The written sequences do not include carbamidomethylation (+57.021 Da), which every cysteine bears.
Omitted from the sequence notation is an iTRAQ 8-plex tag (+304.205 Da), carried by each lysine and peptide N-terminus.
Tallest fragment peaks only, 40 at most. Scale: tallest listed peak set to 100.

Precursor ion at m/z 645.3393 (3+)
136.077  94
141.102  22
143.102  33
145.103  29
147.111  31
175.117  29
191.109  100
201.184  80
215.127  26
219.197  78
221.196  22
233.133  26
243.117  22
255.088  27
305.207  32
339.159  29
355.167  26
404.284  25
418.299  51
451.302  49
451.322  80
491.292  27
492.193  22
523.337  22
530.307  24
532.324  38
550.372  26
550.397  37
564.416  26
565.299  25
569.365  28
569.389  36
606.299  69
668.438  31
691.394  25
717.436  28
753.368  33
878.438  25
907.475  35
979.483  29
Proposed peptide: LQGNYFFQEQLSR [0.90]
Calculated monoisotopic mass: 1933.0001 Da | Explained intensity: 14% | Cleavages seen: 3 of 12 | Protein: Uncharacterized protein (Ahy_Scaffold1g106726, A0A444WRN4) | Position in protein: 29-41 | Organism: Arachis hypogaea | Precursor neutral mass: 1932.996 Da | Order not fixed by the main ion series: Q2-F6, F7-S12
Assigned peaks:
136.077: imm Y
175.117: y1
418.299: b1
907.475: y7

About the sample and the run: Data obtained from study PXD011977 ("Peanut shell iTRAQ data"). Sample organism: Arachis hypogaea. Conditions of this sample: run type: fraction series; material: shell; extract: high-pH reversed-phase peptide fraction; itraq channels: mixed treatment conditions. Proteins were proteolysed with trypsin. Spectra were acquired on TripleTOF 5600.